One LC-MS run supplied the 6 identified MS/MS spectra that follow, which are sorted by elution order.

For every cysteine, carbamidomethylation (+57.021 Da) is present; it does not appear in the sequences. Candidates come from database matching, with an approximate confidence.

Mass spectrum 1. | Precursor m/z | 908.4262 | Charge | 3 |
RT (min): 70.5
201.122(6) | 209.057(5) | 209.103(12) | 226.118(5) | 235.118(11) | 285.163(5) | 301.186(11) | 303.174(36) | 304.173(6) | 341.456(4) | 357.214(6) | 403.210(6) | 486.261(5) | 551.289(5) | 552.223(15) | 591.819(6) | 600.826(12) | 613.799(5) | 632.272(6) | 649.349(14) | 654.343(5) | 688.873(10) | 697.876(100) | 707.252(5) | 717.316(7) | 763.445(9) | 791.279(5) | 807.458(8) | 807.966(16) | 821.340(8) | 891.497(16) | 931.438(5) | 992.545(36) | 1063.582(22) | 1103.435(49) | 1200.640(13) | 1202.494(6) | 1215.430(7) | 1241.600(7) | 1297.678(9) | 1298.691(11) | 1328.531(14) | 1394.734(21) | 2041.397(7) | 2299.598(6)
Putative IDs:
#1 IKDCDGMYMVDPPHATGALVAAAYR isolated at M+1	fairly confident, 90%
Peak identities: {"internal-HA": 209.103, "internal-PH": 235.118, "b3": 357.214, "y5": 551.289, "y12-18^2": 591.819, "y12^2": 600.826, "b5": 632.272, "y13^2": 649.349, "y14-18^2": 688.873, "y14^2": 697.876, "y7": 763.445, "b14-18^2": 821.340, "y9": 891.497, "y10": 992.545, "y11": 1063.582, "y12": 1200.640, "y13": 1297.678, "y13 M+1": 1298.691, "b11": 1328.531, "y14": 1394.734}

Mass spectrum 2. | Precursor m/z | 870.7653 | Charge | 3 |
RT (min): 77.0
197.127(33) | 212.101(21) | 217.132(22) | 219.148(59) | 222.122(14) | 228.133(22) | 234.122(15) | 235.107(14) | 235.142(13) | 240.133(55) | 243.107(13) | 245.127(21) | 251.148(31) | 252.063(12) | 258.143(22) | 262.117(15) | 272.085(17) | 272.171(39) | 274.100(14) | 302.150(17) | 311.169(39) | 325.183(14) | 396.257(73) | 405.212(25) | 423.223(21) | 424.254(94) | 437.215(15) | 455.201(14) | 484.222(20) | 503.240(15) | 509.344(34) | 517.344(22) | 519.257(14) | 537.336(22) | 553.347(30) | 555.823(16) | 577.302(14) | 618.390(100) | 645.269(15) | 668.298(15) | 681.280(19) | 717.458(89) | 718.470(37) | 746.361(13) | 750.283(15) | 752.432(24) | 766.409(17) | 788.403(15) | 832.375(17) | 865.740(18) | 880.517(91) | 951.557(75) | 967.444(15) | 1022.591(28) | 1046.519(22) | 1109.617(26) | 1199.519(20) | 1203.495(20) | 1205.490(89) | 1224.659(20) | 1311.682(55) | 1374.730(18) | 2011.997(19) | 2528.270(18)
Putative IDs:
#1 EKFNPFGYTDVSDSAAYVTTLRK isolated at M+1	confident, 99%
Peak identities: {"b2-18": 240.133, "b2": 258.143, "internal-DSA": 274.100, "internal-PFG": 302.150, "b3": 405.212, "y4": 517.344, "b4": 519.257, "y5": 618.390, "internal-PFGYTD": 681.280, "y6": 717.458, "y7": 880.517, "y8": 951.557, "y9": 1022.591, "y10": 1109.617, "b10": 1199.519, "y11": 1224.659, "y12": 1311.682}

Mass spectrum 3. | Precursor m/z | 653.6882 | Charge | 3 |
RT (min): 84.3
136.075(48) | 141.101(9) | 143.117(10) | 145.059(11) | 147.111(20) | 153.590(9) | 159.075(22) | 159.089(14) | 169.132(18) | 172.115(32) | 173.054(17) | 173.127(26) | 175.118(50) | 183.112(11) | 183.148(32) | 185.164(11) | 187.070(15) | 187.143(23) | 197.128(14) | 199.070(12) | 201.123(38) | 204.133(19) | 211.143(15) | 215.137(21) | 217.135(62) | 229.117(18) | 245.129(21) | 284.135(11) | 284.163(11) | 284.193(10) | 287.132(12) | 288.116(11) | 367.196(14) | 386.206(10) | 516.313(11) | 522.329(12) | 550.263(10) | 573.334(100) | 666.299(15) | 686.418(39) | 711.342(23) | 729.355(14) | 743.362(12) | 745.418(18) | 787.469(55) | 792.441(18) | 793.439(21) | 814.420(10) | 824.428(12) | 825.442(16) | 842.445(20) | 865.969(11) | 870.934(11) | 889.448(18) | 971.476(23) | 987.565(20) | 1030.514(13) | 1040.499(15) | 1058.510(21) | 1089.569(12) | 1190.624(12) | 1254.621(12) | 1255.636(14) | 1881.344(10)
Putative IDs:
#1 EVTRDQLESLTIGLVER isolated at M+1	confident, 99%
Peak identities: {"y1": 175.118, "a2": 201.123, "b2": 229.117, "y2-17": 287.132, "y3-17": 386.206, "y4": 516.313, "y5": 573.334, "y6": 686.418, "b6-18": 711.342, "b6": 729.355, "y7": 787.469, "b7-18": 824.428, "b7": 842.445, "b8": 971.476, "y9": 987.565, "a9": 1030.514, "b9-18": 1040.499, "b9": 1058.510, "b11-18": 1254.621}

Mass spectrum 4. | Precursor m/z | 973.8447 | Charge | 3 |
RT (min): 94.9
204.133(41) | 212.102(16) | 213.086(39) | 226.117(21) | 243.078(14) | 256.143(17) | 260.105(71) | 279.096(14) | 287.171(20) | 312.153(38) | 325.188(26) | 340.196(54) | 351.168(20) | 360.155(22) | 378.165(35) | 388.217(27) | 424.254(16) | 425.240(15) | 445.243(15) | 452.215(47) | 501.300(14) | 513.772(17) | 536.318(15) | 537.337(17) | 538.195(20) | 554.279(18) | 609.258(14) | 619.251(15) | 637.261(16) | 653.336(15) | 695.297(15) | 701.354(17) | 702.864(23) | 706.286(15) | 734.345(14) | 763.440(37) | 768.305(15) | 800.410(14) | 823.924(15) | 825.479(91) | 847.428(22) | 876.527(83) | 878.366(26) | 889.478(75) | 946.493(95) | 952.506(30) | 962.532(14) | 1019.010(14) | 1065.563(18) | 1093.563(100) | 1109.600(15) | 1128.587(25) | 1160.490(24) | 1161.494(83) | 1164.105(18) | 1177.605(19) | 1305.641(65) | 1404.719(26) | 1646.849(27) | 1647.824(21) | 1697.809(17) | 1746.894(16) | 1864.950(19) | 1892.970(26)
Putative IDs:
#1 IYDRGELVFPDVIEVFHPQVITM[Oxidation]GK isolated at M+1	confident, 99%
Peak identities: {"y2": 204.133, "y3-64": 287.171, "internal-PDV": 312.153, "internal-PQV": 325.188, "y3": 351.168, "internal-FPD": 360.155, "y4-64": 388.217, "internal-PDVI": 425.240, "y8^2": 445.243, "y4": 452.215, "y5-64": 501.300, "y9^2": 513.772, "internal-PDVIE": 554.279, "y12^2": 701.354, "b12^2": 702.864, "b6": 734.345, "b14^2": 823.924, "y8-64": 825.479, "b7": 847.428, "y8": 889.478, "b8": 946.493, "y9-64": 962.532, "a9": 1065.563, "b9": 1093.563, "y10-64": 1109.600, "b20^2": 1177.605, "b11": 1305.641, "b12": 1404.719, "b14": 1646.849, "b16": 1892.970}

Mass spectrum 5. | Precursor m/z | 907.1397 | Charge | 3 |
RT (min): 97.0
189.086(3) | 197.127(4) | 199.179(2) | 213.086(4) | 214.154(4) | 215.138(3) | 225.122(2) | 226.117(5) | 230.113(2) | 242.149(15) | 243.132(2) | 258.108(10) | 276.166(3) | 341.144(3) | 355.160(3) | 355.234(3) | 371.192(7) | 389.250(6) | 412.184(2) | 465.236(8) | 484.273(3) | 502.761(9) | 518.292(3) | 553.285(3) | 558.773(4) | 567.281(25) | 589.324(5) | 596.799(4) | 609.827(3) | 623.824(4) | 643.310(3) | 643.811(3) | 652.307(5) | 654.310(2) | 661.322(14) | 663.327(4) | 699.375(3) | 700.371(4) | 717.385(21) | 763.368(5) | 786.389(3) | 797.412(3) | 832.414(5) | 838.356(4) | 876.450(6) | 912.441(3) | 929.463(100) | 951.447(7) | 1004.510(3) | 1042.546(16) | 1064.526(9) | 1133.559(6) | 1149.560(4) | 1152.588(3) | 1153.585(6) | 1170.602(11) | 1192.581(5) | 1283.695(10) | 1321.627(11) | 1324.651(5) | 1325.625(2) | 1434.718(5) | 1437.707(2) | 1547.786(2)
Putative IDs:
#1 STPQESHALLQEILQIPDQAELTR isolated at M+2	confident, 99%
Peak identities: {"b2": 189.086, "internal-LT-18": 197.127, "internal-PD": 213.086, "internal-LQ-28": 214.154, "internal-LT": 215.138, "internal-EI-18": 225.122, "internal-PQ": 226.117, "internal-QE-28": 230.113, "internal-LQ": 242.149, "internal-EI": 243.132, "internal-QE": 258.108, "y2": 276.166, "internal-PDQ": 341.144, "internal-PQE": 355.160, "internal-LLQ": 355.234, "internal-LQE": 371.192, "y3": 389.250, "y8^2": 465.236, "internal-LLQE": 484.273, "y4": 518.292, "y5": 589.324, "b11^2": 596.799, "b12-18^2": 652.307, "internal-PDQAEL": 654.310, "b12^2": 661.322, "y6-18": 699.375, "y6-17": 700.371, "y6": 717.385, "y7": 832.414, "b8": 838.356, "y8-17": 912.441, "y8": 929.463, "b9": 951.447, "y9": 1042.546, "b10": 1064.526, "y10-18": 1152.588, "y10-17": 1153.585, "y10": 1170.602, "b11": 1192.581, "y11": 1283.695, "b12": 1321.627, "b13": 1434.718, "b14": 1547.786}

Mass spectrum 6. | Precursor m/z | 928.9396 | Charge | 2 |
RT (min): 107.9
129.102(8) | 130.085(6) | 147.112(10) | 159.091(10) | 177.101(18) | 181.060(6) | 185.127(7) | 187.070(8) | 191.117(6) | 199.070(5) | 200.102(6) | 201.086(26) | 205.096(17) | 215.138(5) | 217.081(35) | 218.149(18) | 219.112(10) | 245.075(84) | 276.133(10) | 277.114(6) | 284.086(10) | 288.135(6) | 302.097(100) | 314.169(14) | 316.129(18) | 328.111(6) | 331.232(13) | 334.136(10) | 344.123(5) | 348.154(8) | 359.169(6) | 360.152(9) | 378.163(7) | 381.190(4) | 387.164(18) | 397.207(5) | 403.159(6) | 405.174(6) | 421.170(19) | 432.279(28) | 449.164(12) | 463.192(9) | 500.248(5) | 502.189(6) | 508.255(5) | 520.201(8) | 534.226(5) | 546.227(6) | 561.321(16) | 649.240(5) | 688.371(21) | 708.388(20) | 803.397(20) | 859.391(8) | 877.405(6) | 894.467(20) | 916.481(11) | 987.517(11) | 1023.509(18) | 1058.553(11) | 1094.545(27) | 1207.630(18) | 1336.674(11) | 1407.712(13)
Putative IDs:
#1 DEGFAELAEWFETLAK isolated at M+1	confident, 99%
Peak identities: {"y1-18": 129.102, "y1-17": 130.085, "y1": 147.112, "imm W": 159.091, "internal-GF-28": 177.101, "internal-LA": 185.127, "internal-EG": 187.070, "internal-FA-28": 191.117, "internal-AE": 201.086, "internal-GF": 205.096, "internal-TL": 215.138, "a2": 217.081, "y2": 218.149, "internal-FA": 219.112, "b2": 245.075, "internal-GFA": 276.133, "internal-FE": 277.114, "b3-18": 284.086, "internal-EW-28": 288.135, "b3": 302.097, "internal-AEL": 314.169, "internal-EW": 316.129, "y3": 331.232, "internal-EGF": 334.136, "internal-FAE": 348.154, "internal-FET-18": 360.152, "internal-FET": 378.163, "internal-AEW": 387.164, "internal-EGFA": 405.174, "a4": 421.170, "y4": 432.279, "b4": 449.164, "internal-EWF": 463.192, "internal-LAEW": 500.248, "b5-18": 502.189, "b5": 520.201, "y5": 561.321, "b6": 649.240, "y6": 708.388, "y7": 894.467, "y8": 1023.509, "y9": 1094.545, "y10": 1207.630, "y11": 1336.674, "y12": 1407.712}

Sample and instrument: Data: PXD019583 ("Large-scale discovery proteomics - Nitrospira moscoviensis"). The origin of the sample is Nitrospira moscoviensis. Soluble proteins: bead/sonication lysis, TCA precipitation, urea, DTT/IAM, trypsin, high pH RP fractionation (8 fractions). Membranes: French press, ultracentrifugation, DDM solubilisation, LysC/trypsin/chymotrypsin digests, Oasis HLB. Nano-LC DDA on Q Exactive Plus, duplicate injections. Recorded for this sample: run type: fraction series; strain: M-1; genome: NZ_CP011801.1; material: cells; medium: NOB mineral salts medium with nitrite; setting: membrane bioreactor, steady state; extract: soluble protein fraction, high pH reversed-phase fractionated; fraction: high pH fraction 6. The peptides come from proteins digested with trypsin.